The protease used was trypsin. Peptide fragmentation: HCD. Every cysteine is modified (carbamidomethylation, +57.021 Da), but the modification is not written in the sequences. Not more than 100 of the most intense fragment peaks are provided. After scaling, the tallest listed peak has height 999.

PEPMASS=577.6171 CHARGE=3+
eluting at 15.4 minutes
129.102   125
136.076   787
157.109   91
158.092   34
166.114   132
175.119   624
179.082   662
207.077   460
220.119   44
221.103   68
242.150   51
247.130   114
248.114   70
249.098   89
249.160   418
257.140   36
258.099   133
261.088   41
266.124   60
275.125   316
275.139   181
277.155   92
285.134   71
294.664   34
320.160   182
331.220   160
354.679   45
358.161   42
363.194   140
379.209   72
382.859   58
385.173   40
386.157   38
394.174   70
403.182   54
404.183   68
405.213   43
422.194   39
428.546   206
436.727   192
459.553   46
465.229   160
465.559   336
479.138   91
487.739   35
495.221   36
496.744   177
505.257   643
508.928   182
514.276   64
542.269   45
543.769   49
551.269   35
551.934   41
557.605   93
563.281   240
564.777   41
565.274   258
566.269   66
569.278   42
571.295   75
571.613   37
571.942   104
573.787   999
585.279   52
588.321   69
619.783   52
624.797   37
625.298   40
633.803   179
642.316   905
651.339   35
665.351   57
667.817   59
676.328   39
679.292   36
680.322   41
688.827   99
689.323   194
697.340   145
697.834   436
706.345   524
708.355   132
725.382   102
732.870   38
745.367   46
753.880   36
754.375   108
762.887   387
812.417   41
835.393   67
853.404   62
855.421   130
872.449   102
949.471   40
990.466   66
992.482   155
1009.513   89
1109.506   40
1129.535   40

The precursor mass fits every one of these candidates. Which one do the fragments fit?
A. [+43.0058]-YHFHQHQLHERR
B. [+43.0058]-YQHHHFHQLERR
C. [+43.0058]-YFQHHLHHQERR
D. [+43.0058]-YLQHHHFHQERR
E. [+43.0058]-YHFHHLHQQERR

Result: D, [+43.0058]-YLQHHHFHQERR. The number of matched b and y ions is 5 for A, 5 for B, 9 for C, 18 for D and 7 for E.

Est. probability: 0.99
Interpreted peaks: 175.119 y1; 331.220 y2; 166.114 y2(2+); 588.321 y4; 294.664 y4(2+); 725.382 y5; 363.194 y5(2+); 872.449 y6; 436.727 y6(2+); 1009.513 y7; 505.257 y7(2+); 573.787 y8(2+); 642.316 y9(2+); 428.546 y9(3+); 706.345 y10(2+); 762.887 y11(2+); 508.928 y11(3+); 207.077 b1; 320.160 b2; 585.279 b4; 157.109 y1-18; 158.092 y1-17; 571.295 y4-17; 708.355 y5-17; 354.679 y5-17(2+); 855.421 y6-17; 992.482 y7-17; 496.744 y7-17(2+); 1129.535 y8-17; 564.777 y8-18(2+); 565.274 y8-17(2+); 633.803 y9-17(2+); 697.340 y10-18(2+); 697.834 y10-17(2+); 753.880 y11-18(2+); 754.375 y11-17(2+); 495.221 b7-17(2+); 179.082 a1; 571.613 prec-18(3+); 571.942 prec-17(3+); 242.150 internal LQ; 247.130 internal HH-28; 257.140 internal HF-28; 266.124 internal QH; 275.125 internal HH; 285.134 internal HF; 379.209 internal LQH; 403.182 internal QHH; 422.194 internal HHF; 551.269 internal HQER; 136.076 imm Y